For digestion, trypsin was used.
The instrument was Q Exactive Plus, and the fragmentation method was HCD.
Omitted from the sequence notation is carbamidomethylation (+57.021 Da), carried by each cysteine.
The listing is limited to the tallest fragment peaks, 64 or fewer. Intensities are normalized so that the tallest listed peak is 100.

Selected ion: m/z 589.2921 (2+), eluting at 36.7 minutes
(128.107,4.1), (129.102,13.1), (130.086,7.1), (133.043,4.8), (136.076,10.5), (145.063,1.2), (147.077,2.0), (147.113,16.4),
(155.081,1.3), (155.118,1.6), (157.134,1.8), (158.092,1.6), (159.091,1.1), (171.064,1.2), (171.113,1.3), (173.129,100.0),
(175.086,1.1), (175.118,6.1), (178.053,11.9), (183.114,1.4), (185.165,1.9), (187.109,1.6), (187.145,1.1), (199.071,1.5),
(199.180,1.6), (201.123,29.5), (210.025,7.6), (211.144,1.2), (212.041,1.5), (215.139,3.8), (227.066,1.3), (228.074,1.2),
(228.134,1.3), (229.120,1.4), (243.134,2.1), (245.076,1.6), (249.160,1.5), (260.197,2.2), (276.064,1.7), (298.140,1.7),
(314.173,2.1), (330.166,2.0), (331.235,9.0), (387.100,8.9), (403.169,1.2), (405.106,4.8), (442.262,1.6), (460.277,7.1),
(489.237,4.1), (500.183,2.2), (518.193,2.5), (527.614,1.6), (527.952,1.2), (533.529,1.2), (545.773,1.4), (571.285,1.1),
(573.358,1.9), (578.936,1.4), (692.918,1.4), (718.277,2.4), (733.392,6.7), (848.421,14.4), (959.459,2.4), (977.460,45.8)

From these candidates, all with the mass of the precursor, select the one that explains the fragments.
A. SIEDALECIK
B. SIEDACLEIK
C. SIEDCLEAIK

SIEDCLEAIK, candidate C.

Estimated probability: 99%
Peak labels:
- a2, 173.129
- y8, 977.460
- b2, 201.123
- y1, 147.113
- y7, 848.421
- y1-H2O, 129.102
- y3, 331.235
- internal-EDC-H2O, 387.100
- y4, 460.277
- y1-NH3, 130.086
- y6, 733.392
- internal-EDC, 405.106
- immonium C(cam), 133.043
- y8²⁺, 489.237
- internal-IE-CO, 215.139
- internal-IEDC, 518.193
- y8-H2O, 959.459
- y2, 260.197
- internal-LEA, 314.173
- internal-IE, 243.134
- b3, 330.166
- y5, 573.358
- internal-DC, 276.064
- internal-ED, 245.076
- y4-H2O, 442.262
- y9²⁺, 545.773
- b2-H2O, 183.114
- internal-ED-H2O, 227.066